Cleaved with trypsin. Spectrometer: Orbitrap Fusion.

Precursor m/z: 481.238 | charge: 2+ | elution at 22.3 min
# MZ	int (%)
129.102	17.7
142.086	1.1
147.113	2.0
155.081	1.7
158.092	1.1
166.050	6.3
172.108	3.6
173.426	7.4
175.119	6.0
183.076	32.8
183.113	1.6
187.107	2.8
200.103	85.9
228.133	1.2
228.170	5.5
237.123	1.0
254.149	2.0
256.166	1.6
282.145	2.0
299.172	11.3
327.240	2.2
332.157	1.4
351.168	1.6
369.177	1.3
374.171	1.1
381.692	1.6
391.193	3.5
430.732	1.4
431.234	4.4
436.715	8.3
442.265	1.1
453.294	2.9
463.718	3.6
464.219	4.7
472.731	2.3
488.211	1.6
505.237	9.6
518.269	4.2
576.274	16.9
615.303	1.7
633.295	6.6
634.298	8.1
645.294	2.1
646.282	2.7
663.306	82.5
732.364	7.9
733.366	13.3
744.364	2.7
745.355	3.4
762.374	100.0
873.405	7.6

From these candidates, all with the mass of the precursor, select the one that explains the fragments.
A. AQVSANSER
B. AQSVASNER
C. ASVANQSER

Candidate A: AQVSANSER. Matches (b and y ions) = 10 for A, 6 for B and 3 for C.

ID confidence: 99%
Peak assignments: 175.119 = y1 +R, 391.193 = y3 +SE, 505.237 = y4 +N, 576.274 = y5 +A, 663.306 = y6 +S, 332.157 = y6(2+), 762.374 = y7 +V, 381.692 = y7(2+), 200.103 = b2 +AQ, 299.172 = b3 +V, 158.092 = y1-NH3, 374.171 = y3-NH3, 488.211 = y4-NH3, 645.294 = y6-H2O, 646.282 = y6-NH3, 744.364 = y7-H2O, 745.355 = y7-NH3, 873.405 = y8-NH3, 436.715 = y8-H2O(2+), 183.076 = b2-NH3, 282.145 = b3-NH3, 369.177 = b4-NH3, 172.108 = a2, 472.731 = prec-NH3(2+), 187.107 = int VS, 228.133 = int QV